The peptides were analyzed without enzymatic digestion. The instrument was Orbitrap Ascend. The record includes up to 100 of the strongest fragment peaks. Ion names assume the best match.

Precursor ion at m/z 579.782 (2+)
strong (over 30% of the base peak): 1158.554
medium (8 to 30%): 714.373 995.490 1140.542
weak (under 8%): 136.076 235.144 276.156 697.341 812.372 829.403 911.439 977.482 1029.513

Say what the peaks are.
{"y5": 714.373, "y6 +D": 829.403, "y8 +TV": 1029.513, "b8": 977.482, "y5-NH3": 697.341, "y6-NH3": 812.372, "y7-NH3": 911.439, "precursor": 1158.554, "imm. Y": 136.076}

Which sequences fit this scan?
ETVDGYRRY (99%)

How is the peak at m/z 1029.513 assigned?
The ion y8 gives the peak at m/z 1029.513; it corresponds to the last 8 residues (TVDGYRRY), charge 1+.

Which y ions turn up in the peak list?
y5, y6 and y8.